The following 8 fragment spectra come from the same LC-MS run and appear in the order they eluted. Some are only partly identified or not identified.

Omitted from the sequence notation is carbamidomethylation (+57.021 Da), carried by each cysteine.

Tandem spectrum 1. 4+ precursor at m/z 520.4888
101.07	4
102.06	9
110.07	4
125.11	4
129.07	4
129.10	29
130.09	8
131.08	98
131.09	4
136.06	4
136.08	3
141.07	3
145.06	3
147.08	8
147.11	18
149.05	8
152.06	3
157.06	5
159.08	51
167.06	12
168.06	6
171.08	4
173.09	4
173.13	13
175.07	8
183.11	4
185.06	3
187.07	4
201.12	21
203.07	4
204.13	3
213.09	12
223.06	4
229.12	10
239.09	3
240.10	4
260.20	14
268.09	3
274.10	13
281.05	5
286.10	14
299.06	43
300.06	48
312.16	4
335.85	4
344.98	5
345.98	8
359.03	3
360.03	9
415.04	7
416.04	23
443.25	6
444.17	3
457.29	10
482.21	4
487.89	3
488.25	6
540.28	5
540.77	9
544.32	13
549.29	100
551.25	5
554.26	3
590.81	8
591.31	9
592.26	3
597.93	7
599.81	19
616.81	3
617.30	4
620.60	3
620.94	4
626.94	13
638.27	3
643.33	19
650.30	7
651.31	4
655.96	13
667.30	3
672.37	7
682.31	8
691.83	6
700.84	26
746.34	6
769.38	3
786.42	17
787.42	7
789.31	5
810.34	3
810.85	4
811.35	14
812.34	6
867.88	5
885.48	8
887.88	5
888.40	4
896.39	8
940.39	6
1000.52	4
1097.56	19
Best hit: LSSGNEEN[Deamidated]KKEEDNDEIK
Match probability: 0.50
Other possibilities: LSSGNEENKKEEDN[Deamidated]DEIK, probability 0.30; something unlisted, probability 0.20
The doubt is over which residue is modified.
Labelled peaks (top candidate): {"102.06": "E immonium", "129.10": "y1-H2O", "130.09": "y1-NH3", "147.11": "y1", "173.13": "a2", "183.11": "b2-H2O", "201.12": "b2", "260.20": "y2", "551.25": "y9-H2O²⁺", "597.93": "y15³⁺", "626.94": "y16³⁺", "655.96": "y17³⁺", "746.34": "y12²⁺", "810.85": "y13²⁺", "867.88": "y14²⁺", "887.88": "y15-NH3²⁺", "896.39": "y15²⁺"}

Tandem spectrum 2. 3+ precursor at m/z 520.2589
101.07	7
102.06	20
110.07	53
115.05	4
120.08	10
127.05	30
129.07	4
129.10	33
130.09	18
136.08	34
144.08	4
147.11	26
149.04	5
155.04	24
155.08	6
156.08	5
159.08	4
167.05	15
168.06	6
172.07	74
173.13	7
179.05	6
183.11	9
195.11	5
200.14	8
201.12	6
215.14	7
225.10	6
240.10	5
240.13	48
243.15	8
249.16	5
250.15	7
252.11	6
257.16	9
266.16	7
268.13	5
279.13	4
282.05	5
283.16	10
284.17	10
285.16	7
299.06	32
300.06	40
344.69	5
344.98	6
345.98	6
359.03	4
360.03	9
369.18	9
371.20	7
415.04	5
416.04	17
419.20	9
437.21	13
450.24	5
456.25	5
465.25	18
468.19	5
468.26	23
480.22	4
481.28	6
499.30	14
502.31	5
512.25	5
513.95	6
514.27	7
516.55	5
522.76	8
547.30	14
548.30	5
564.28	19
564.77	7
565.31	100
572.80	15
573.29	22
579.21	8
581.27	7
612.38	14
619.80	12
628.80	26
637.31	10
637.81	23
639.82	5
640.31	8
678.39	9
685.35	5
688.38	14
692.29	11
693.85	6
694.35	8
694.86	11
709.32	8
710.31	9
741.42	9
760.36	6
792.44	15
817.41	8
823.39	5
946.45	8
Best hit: GNIETN[Deamidated]HNLPPSHK
Match probability: 0.98
Monoisotopic mass: 1557.7536 Da
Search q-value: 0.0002
Labelled peaks: {"102.06": "E immonium", "110.07": "H immonium", "129.10": "y1-H2O", "130.09": "y1-NH3", "144.08": "a2", "147.11": "y1", "155.04": "b2-NH3", "172.07": "b2", "195.11": "internal PP", "225.10": "internal SH", "252.11": "internal HN", "257.16": "a3", "266.16": "y2-H2O", "268.13": "b3-NH3", "283.16": "y5²⁺", "284.17": "y2", "285.16": "b3", "371.20": "y3", "419.20": "internal PPSH", "450.24": "y4-H2O", "456.25": "y8-H2O²⁺", "465.25": "y8²⁺", "468.26": "y4", "480.22": "internal N[Deamidated]HNL", "522.76": "y9²⁺", "547.30": "y5-H2O", "564.28": "y10-H2O²⁺", "564.77": "y10-NH3²⁺", "565.31": "y5", "573.29": "y10²⁺", "628.80": "y11-H2O²⁺", "637.81": "y11²⁺", "678.39": "y6", "685.35": "y12-H2O²⁺", "694.35": "y12²⁺", "792.44": "y7"}

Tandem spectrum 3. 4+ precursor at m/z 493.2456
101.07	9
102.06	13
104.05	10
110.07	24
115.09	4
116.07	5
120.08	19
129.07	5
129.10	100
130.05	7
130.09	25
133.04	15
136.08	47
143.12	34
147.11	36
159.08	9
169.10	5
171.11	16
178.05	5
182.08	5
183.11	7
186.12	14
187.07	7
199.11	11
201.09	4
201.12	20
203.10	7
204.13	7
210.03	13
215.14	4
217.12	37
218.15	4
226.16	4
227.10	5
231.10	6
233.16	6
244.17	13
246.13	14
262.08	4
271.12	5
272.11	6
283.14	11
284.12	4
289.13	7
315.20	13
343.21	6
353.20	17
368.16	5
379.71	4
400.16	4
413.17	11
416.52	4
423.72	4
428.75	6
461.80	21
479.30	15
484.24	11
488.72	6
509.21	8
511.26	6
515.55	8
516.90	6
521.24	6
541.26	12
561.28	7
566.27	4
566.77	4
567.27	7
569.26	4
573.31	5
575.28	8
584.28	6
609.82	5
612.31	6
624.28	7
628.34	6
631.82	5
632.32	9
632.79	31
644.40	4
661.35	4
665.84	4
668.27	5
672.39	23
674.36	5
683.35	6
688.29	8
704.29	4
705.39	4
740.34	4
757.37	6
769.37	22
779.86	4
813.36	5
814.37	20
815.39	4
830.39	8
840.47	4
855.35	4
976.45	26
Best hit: CKPNQTRTYDPEGFKK at M+1
Match probability: 0.80
Other possibilities: something unlisted, probability 0.20
Labelled peaks: {"101.07": "Q immonium", "102.06": "E immonium", "120.08": "F immonium", "129.10": "y1-H2O", "130.09": "y1-NH3", "133.04": "a1", "136.08": "Y immonium", "147.11": "y1", "271.12": "b2-H2O", "272.11": "b2-NH3", "284.12": "internal PEG", "289.13": "b2", "353.20": "y6²⁺", "479.30": "y4", "566.27": "b9-H2O²⁺", "566.77": "b9-H2O²⁺ 13C", "575.28": "b9²⁺", "612.31": "y10-NH3²⁺", "632.79": "b10²⁺", "705.39": "y6"}

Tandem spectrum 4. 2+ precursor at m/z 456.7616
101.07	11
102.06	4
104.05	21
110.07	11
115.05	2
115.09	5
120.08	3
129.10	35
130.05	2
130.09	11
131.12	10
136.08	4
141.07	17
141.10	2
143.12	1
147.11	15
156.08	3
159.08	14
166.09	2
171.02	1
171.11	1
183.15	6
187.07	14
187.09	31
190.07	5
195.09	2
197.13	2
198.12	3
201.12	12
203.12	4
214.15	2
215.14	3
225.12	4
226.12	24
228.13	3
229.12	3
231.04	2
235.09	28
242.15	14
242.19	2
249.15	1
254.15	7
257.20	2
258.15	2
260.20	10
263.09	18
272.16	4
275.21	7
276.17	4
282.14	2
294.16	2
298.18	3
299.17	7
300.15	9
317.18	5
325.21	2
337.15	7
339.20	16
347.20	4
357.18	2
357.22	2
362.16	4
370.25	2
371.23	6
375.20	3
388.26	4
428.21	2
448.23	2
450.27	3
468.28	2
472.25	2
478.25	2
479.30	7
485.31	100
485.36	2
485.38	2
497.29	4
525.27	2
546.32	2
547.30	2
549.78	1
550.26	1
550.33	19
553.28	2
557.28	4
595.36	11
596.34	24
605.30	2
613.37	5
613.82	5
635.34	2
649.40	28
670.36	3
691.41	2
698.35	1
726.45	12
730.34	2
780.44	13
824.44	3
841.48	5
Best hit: ADLQPQLK
Match probability: 0.99
Monoisotopic mass: 911.5076 Da
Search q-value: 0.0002
Labelled peaks: {"101.07": "Q immonium", "129.10": "y1-H2O", "130.09": "y1-NH3", "147.11": "y1", "159.08": "a2", "187.07": "b2", "242.19": "y2-H2O", "260.20": "y2", "272.16": "a3", "282.14": "b3-H2O", "300.15": "b3", "339.20": "internal LQP", "357.18": "internal DLQ", "370.25": "y3-H2O", "371.23": "y3-NH3", "388.26": "y3", "428.21": "b4", "468.28": "y4-NH3", "485.31": "y4", "596.34": "y5-NH3", "613.37": "y5", "726.45": "y6", "841.48": "y7"}

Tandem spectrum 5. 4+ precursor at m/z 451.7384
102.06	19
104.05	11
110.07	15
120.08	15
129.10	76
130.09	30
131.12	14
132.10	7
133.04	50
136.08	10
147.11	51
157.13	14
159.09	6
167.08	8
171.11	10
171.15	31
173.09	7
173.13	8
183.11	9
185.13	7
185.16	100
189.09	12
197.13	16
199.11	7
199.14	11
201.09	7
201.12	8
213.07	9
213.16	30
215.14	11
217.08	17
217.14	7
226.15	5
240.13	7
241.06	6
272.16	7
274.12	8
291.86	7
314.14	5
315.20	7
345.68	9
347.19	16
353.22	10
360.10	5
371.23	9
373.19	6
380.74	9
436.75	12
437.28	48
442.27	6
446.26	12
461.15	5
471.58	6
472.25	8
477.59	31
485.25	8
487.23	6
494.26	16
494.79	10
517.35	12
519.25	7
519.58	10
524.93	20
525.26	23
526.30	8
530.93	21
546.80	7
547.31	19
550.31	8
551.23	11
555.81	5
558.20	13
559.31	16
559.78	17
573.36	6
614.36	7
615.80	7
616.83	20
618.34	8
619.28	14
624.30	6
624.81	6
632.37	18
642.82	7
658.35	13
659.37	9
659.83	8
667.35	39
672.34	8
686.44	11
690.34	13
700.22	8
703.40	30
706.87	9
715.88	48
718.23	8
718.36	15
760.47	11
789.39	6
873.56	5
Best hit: VISALAEMDSGPNKNKK at M+2
Match probability: 0.85
Other possibilities: something unlisted, probability 0.15
Monoisotopic mass: 1800.9404 Da
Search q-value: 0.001
Labelled peaks: {"102.06": "E immonium", "104.05": "M immonium", "129.10": "y1-H2O", "130.09": "y1-NH3", "147.11": "y1", "185.16": "a2", "213.16": "b2", "272.16": "internal ISA", "353.22": "b4-H2O", "371.23": "b4", "436.75": "y8²⁺", "485.25": "y9-H2O²⁺", "494.26": "y9²⁺", "517.35": "y4", "559.78": "y10²⁺", "614.36": "y5-NH3", "615.80": "y11-NH3²⁺", "624.30": "y11²⁺", "624.81": "y11²⁺ 13C", "659.83": "y12²⁺"}

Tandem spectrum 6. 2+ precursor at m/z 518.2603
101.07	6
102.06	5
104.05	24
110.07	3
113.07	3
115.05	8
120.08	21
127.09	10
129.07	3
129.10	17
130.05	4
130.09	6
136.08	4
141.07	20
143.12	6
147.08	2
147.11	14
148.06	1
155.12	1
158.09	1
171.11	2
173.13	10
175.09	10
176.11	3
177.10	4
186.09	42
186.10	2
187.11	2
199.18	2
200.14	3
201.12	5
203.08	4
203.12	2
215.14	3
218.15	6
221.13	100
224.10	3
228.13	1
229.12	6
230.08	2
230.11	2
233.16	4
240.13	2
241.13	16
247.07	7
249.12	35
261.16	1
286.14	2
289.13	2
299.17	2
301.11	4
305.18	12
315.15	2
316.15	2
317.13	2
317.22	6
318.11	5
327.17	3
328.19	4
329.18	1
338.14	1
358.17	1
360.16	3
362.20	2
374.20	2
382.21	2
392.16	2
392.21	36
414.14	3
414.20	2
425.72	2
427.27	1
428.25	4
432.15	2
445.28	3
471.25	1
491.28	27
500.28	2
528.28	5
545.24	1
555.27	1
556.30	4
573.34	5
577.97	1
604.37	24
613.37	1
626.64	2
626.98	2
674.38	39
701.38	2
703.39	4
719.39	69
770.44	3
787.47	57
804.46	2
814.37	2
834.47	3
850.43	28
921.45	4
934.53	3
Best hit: GGAMDLVSSAK
Match probability: 0.99
Monoisotopic mass: 1034.5066 Da
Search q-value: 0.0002
Labelled peaks: {"104.05": "M immonium", "115.05": "b2", "129.10": "y1-H2O", "130.09": "y1-NH3", "147.11": "y1", "158.09": "a3", "186.09": "b3", "200.14": "y2-H2O", "201.12": "y2-NH3", "218.15": "y2", "289.13": "a4", "305.18": "y3", "317.13": "b4", "318.11": "internal AMD", "328.19": "internal DLV", "360.16": "internal MDL", "374.20": "y4-H2O", "392.21": "y4", "414.14": "b5-H2O", "425.72": "y8²⁺", "432.15": "b5", "491.28": "y5", "545.24": "b6", "604.37": "y6", "701.38": "y7-H2O", "719.39": "y7", "850.43": "y8"}

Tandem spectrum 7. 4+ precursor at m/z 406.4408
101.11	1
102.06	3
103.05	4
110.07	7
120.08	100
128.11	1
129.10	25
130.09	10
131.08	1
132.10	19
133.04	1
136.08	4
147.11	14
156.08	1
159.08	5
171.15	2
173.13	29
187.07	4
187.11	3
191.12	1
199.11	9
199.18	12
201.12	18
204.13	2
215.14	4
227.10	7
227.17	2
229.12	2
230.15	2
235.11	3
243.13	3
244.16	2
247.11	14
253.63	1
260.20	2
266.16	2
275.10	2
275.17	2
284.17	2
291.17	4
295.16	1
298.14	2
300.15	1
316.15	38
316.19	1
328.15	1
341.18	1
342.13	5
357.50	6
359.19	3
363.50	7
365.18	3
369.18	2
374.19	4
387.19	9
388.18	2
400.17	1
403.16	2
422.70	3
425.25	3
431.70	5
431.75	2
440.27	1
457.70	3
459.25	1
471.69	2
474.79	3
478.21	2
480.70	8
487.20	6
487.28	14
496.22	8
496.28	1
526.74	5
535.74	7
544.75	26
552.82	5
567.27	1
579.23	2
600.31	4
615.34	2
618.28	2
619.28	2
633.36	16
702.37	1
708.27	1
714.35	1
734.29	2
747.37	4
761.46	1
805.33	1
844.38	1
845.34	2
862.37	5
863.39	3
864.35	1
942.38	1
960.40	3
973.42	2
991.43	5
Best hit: SLDAFPEDFCRHK at M+1
Match probability: 0.99
Monoisotopic mass: 1620.7355 Da
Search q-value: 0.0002
Labelled peaks: {"101.11": "K immonium", "102.06": "E immonium", "110.07": "H immonium", "120.08": "F immonium", "129.10": "y1-H2O", "130.09": "y1-NH3", "133.04": "C(cam) immonium", "147.11": "y1", "159.08": "internal DA-CO", "173.13": "a2", "187.07": "internal DA", "199.11": "internal PE-CO", "201.12": "b2", "227.10": "internal PE", "229.12": "internal LD", "266.16": "y2-H2O", "284.17": "y2", "298.14": "b3-H2O", "300.15": "internal LDA", "316.15": "b3", "342.13": "internal PED", "359.19": "a4", "363.50": "y8³⁺", "369.18": "b4-H2O", "374.19": "y5²⁺", "387.19": "b4", "422.70": "y6-H2O²⁺", "431.70": "y6²⁺", "440.27": "y3", "496.22": "y7²⁺", "535.74": "y8-H2O²⁺", "544.75": "y8²⁺", "579.23": "internal DFCR", "600.31": "y4", "618.28": "y9²⁺", "747.37": "y5", "805.33": "internal PEDFCR", "844.38": "y6-H2O", "973.42": "y7-H2O", "991.43": "y7"}

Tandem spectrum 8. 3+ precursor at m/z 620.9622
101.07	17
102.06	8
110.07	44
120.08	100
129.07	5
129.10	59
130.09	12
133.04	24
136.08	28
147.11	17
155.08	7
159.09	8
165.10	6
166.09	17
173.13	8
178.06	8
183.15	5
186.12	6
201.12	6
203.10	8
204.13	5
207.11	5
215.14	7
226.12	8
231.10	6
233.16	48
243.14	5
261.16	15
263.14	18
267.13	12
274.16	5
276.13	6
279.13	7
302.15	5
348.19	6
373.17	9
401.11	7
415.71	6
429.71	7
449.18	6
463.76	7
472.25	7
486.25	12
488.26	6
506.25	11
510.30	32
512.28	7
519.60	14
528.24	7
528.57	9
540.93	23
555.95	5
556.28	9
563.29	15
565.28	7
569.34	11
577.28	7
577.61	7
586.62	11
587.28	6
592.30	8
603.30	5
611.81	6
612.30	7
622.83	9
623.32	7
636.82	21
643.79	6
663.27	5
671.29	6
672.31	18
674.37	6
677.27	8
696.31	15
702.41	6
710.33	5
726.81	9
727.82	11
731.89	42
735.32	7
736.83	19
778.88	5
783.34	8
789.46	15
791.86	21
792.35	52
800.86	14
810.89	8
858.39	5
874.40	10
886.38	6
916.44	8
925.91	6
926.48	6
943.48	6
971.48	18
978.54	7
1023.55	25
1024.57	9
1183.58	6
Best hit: LFQECCPHSTDRVVL
Match probability: 0.99
Monoisotopic mass: 1859.8658 Da
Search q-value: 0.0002
Labelled peaks: {"101.07": "Q immonium", "102.06": "E immonium", "110.07": "H immonium", "120.08": "F immonium", "133.04": "C(cam) immonium", "233.16": "a2", "261.16": "b2", "463.76": "y8²⁺", "512.28": "y9²⁺", "592.30": "y10²⁺", "672.31": "y11²⁺", "702.41": "y6", "727.82": "y12-H2O²⁺", "736.83": "y12²⁺", "789.46": "y7", "791.86": "y13-H2O²⁺", "792.35": "y13-NH3²⁺", "800.86": "y13²⁺", "874.40": "y14²⁺", "1023.55": "y9", "1183.58": "y10"}

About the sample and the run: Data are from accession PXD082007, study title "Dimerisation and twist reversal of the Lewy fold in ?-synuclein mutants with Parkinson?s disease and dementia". Organism(s): Homo sapiens. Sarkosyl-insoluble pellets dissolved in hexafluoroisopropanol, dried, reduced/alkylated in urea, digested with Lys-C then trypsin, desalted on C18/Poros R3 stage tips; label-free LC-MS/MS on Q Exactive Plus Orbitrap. Experimental condition: material: brain; extract: sarkosyl-insoluble fraction; method: label-free LC-MS/MS, Q Exactive Plus. The proteins had been digested by trypsin. Fragmentation method: HCD.